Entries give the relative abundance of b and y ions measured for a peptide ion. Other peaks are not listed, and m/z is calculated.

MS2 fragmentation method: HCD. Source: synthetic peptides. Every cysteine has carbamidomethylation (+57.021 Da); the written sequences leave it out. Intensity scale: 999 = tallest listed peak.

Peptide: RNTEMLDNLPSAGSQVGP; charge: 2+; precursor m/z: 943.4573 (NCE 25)
- 116.071 ... 128 [y1]
- 173.092 ... 194 [y2]
- 632.282 ... 150 [b5]
- 745.366 ... 151 [b6]
- 799.394 ... 409 [y9]
- 807.881 ... 179 [b15²⁺]
- 857.415 ... 210 [b16²⁺]
- 860.393 ... 153 [b7]
- 974.436 ... 179 [b8]
- 1087.520 ... 999 [b9]
- 1271.605 ... 92 [b11]
- 1342.642 ... 188 [b12]
- 1614.754 ... 95 [b15]

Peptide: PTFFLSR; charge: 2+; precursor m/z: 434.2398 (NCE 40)
- 175.119 ... 526 [y1]
- 199.108 ... 293 [b2]
- 262.151 ... 186 [y2]
- 346.176 ... 32 [b3]
- 375.235 ... 311 [y3]
- 493.245 ... 8 [b4]
- 522.303 ... 663 [y4]
- 669.372 ... 965 [y5]
- 770.420 ... 999 [y6]

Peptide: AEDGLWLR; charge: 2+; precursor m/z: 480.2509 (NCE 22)
- 175.119 ... 59 [y1]
- 201.087 ... 504 [b2]
- 288.203 ... 83 [y2]
- 294.187 ... 4 [y4²⁺]
- 316.114 ... 87 [b3]
- 373.135 ... 32 [b4]
- 380.211 ... 20 [y6²⁺]
- 444.732 ... 34 [y7²⁺]
- 474.282 ... 303 [y3]
- 486.219 ... 57 [b5]
- 587.366 ... 52 [y4]
- 644.388 ... 193 [y5]
- 672.299 ... 21 [b6]
- 759.415 ... 999 [y6]
- 785.383 ... 18 [b7]
- 888.457 ... 36 [y7]

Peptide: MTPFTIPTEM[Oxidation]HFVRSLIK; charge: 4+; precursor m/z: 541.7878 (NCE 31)
- 147.113 ... 130 [y1]
- 187.144 ... 152 [y3²⁺]
- 233.095 ... 216 [b2]
- 260.197 ... 51 [y2]
- 382.887 ... 10 [y9³⁺]
- 431.779 ... 11 [y7²⁺]
- 477.217 ... 15 [b4]
- 491.934 ... 331 [y12³⁺]
- 500.309 ... 55 [y8²⁺]
- 573.826 ... 64 [y9²⁺]
- 578.264 ... 44 [b5]
- 616.414 ... 26 [y5]
- 638.348 ... 85 [y10²⁺]
- 644.685 ... 72 [y16³⁺]
- 673.346 ... 50 [b17³⁺]
- 688.871 ... 144 [y11²⁺]
- 715.482 ... 31 [y6]
- 737.398 ... 999 [y12²⁺]
- 793.940 ... 67 [y13²⁺]
- 844.464 ... 165 [y14²⁺]
- 862.551 ... 54 [y7]
- 917.998 ... 80 [y15²⁺]
- 999.610 ... 40 [y8]

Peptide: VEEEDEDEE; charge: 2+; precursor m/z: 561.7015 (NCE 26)
- 148.060 ... 999 [y1]
- 277.103 ... 104 [y2]
- 358.161 ... 173 [b3]
- 487.203 ... 166 [b4]
- 602.230 ... 107 [b5]
- 731.273 ... 115 [b6]
- 846.300 ... 324 [b7]
- 975.343 ... 111 [b8]

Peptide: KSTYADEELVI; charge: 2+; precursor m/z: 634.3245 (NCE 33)
- 132.102 ... 312 [y1]
- 216.134 ... 12 [b2]
- 231.170 ... 328 [y2]
- 317.182 ... 22 [b3]
- 398.180 ... 21 [b7²⁺]
- 462.701 ... 42 [b8²⁺]
- 480.245 ... 46 [b4]
- 551.282 ... 89 [b5]
- 666.309 ... 141 [b6]
- 795.352 ... 191 [b7]
- 924.395 ... 999 [b8]
- 1037.479 ... 791 [b9]
- 1136.547 ... 96 [b10]

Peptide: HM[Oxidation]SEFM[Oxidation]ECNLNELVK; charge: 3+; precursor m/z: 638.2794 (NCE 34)
- 147.113 ... 383 [y1]
- 246.181 ... 257 [y2]
- 285.102 ... 255 [b2]
- 324.626 ... 42 [b5²⁺]
- 359.265 ... 154 [y3]
- 372.134 ... 68 [b3]
- 398.144 ... 115 [b6²⁺]
- 415.243 ... 6 [y7²⁺]
- 462.665 ... 51 [b7²⁺]
- 488.308 ... 119 [y4]
- 495.258 ... 13 [y8²⁺]
- 501.176 ... 539 [b4]
- 542.680 ... 8 [b8²⁺]
- 599.702 ... 6 [b9²⁺]
- 602.351 ... 342 [y5]
- 648.245 ... 999 [b5]
- 656.244 ... 45 [b10²⁺]
- 713.265 ... 28 [b11²⁺]
- 715.435 ... 231 [y6]
- 777.786 ... 35 [b12²⁺]
- 795.280 ... 206 [b6]
- 829.478 ... 309 [y7]
- 834.329 ... 8 [b13²⁺]
- 924.323 ... 133 [b7]
- 989.508 ... 129 [y8]
- 1084.353 ... 8 [b8]
- 1118.551 ... 87 [y9]
- 1198.396 ... 31 [b9]

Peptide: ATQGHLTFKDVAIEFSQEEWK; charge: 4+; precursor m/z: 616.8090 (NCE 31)
- 147.113 ... 423 [y1]
- 173.092 ... 146 [b2]
- 333.192 ... 596 [y2]
- 462.235 ... 98 [y3]
- 477.222 ... 93 [y7²⁺]
- 550.280 ... 326 [b10²⁺]
- 591.277 ... 606 [y4]
- 599.814 ... 151 [b11²⁺]
- 608.315 ... 273 [b6]
- 635.333 ... 903 [b12²⁺]
- 691.875 ... 500 [b13²⁺]
- 709.363 ... 267 [b7]
- 719.336 ... 397 [y5]
- 756.396 ... 485 [b14²⁺]
- 806.368 ... 999 [y6]
- 856.431 ... 337 [b8]
- 984.526 ... 110 [b9]
- 1082.479 ... 164 [y8]

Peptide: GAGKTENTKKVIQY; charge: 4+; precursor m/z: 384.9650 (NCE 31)
- 129.066 ... 444 [b2]
- 182.081 ... 999 [y1]
- 186.087 ... 17 [b3]
- 310.140 ... 34 [y2]
- 314.182 ... 49 [b4]
- 374.877 ... 17 [y9³⁺]
- 409.907 ... 22 [b12³⁺]
- 415.230 ... 30 [b5]
- 451.258 ... 25 [y11³⁺]
- 470.265 ... 70 [y12³⁺]
- 522.292 ... 34 [y4]
- 557.814 ... 82 [b11²⁺]
- 612.335 ... 107 [y10²⁺]
- 614.356 ... 76 [b12²⁺]
- 650.387 ... 34 [y5]
- 658.315 ... 33 [b7]
- 887.458 ... 60 [b9]

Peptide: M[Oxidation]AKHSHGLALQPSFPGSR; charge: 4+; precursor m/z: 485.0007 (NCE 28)
- 175.119 ... 69 [y1]
- 208.616 ... 289 [y4²⁺]
- 219.080 ... 11 [b2]
- 262.151 ... 12 [y2]
- 282.150 ... 30 [y5²⁺]
- 317.161 ... 7 [b9³⁺]
- 319.172 ... 121 [y3]
- 347.175 ... 9 [b3]
- 354.666 ... 10 [b6²⁺]
- 354.855 ... 9 [b10³⁺]
- 374.193 ... 190 [y7²⁺]
- 383.177 ... 31 [b7²⁺]
- 397.541 ... 32 [b11³⁺]
- 416.225 ... 999 [y4]
- 438.222 ... 10 [y8²⁺]
- 439.719 ... 104 [b8²⁺]
- 475.237 ... 732 [b9²⁺]
- 485.256 ... 369 [y14³⁺]
- 531.779 ... 724 [b10²⁺]
- 563.294 ... 310 [y5]
- 595.809 ... 733 [b11²⁺]
- 644.335 ... 29 [b12²⁺]
- 650.326 ... 137 [y6]
- 687.851 ... 59 [b13²⁺]
- 708.325 ... 30 [b6]
- 747.378 ... 470 [y7]
- 878.430 ... 15 [b8]
- 949.467 ... 16 [b9]
- 1062.551 ... 42 [b10]
- 1190.610 ... 10 [b11]

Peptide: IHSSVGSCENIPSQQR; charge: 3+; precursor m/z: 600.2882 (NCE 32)
- 175.119 ... 29 [y1]
- 251.150 ... 56 [b2]
- 303.178 ... 14 [y2]
- 308.164 ... 217 [y5²⁺]
- 334.672 ... 8 [b7²⁺]
- 338.182 ... 19 [b3]
- 364.706 ... 7 [y6²⁺]
- 425.214 ... 11 [b4]
- 431.236 ... 28 [y3]
- 479.208 ... 17 [b9²⁺]
- 518.268 ... 99 [y4]
- 524.283 ... 47 [b5]
- 536.230 ... 48 [b10²⁺]
- 581.304 ... 34 [b6]
- 592.772 ... 19 [b11²⁺]
- 615.321 ... 999 [y5]
- 668.336 ... 44 [b7]
- 728.405 ... 35 [y6]
- 828.367 ... 40 [b8]
- 842.448 ... 38 [y7]
- 957.409 ... 56 [b9]
- 971.490 ... 13 [y8]
- 1071.452 ... 162 [b10]
- 1184.536 ... 33 [b11]

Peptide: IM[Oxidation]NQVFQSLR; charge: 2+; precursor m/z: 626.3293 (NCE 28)
- 175.119 ... 71 [y1]
- 261.127 ... 354 [b2]
- 288.203 ... 42 [y2]
- 325.685 ... 3 [y5²⁺]
- 375.170 ... 77 [b3]
- 375.235 ... 171 [y3]
- 496.270 ... 22 [y8²⁺]
- 503.228 ... 123 [b4]
- 503.294 ... 164 [y4]
- 569.787 ... 206 [y9²⁺]
- 602.297 ... 96 [b5]
- 650.362 ... 603 [y5]
- 749.430 ... 393 [y6]
- 877.489 ... 172 [y7]
- 964.456 ... 4 [b8]
- 991.532 ... 999 [y8]
- 1138.567 ... 50 [y9]

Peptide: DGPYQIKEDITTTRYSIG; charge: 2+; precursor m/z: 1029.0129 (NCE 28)
- 270.108 ... 176 [b3]
- 433.172 ... 150 [b4]
- 561.230 ... 299 [b5]
- 674.314 ... 218 [b6]
- 797.415 ... 127 [y7]
- 809.907 ... 121 [b14²⁺]
- 898.463 ... 166 [y8]
- 934.955 ... 140 [b16²⁺]
- 942.989 ... 211 [y16²⁺]
- 971.499 ... 999 [y17²⁺]
- 991.497 ... 352 [b17²⁺]
- 1011.547 ... 387 [y9]
- 1126.574 ... 333 [y10]
- 1255.616 ... 521 [y11]
- 1383.711 ... 688 [y12]
- 1496.796 ... 293 [y13]